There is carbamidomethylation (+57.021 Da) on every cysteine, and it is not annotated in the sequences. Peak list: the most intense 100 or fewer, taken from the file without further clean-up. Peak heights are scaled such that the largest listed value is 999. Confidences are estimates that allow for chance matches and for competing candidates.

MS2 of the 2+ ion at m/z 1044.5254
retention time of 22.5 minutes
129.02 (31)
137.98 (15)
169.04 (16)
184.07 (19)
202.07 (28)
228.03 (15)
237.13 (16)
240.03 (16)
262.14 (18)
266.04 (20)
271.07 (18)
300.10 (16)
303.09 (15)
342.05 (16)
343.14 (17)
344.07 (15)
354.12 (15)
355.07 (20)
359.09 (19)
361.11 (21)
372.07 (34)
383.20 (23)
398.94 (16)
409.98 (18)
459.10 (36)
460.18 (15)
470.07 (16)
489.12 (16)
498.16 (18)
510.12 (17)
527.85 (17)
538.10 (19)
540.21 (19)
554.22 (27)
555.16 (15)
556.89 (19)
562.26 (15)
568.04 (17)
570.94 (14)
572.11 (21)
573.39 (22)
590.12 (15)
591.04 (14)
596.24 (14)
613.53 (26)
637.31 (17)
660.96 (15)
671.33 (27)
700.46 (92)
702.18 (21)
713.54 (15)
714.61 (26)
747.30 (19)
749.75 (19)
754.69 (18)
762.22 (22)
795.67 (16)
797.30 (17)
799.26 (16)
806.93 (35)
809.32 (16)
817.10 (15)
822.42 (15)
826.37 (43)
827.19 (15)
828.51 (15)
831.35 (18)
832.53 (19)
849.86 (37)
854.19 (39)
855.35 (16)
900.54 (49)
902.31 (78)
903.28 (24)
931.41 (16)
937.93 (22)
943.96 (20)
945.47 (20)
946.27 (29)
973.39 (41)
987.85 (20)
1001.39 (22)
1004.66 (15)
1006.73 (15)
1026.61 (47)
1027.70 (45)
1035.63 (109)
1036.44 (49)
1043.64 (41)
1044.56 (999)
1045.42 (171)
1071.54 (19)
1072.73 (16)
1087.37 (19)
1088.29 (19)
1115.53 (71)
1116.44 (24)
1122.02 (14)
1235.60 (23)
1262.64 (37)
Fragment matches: 184.07 [b2-H2O], 202.07 [b2], 262.14 [y2], 271.07 [b3-H2O], 343.14 [y3-H2O], 361.11 [y3], 372.07 [b4-H2O], 459.10 [b5-H2O], 562.26 [a6], 590.12 [b6], 671.33 [b7-H2O], 700.46 [y12++], 809.32 [b8-NH3], 826.37 [b8], 827.19 [b8 M+1], 831.35 [y7], 849.86 [y15++], 900.54 [y16++], 902.31 [y8], 903.28 [y8 M+1], 943.96 [y17++], 973.39 [b9], 1001.39 [y9], 1035.63 [p-H2O++], 1115.53 [y10], 1116.44 [y10 M+1], 1262.64 [y11]
Likeliest peptide: NSSTSLVHFNVAENNLVSR, probability 99%
PTMs: none
Molecular formula: C88H142N28O31
Bond coverage: 12 of 18
Observed mass: 2087.036 Da
Order taken from the database: N1-S2, S5-L6, E13-L16, S18-R19

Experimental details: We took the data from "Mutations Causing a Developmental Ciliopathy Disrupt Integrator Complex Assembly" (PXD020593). The study covers Drosophila melanogaster and Homo sapiens. The sample: strain: S2. Proteins were cut into peptides with trypsin. Data acquired on Orbitrap Fusion. Fragments were measured at unit resolution, so match them within 0.5 m/z.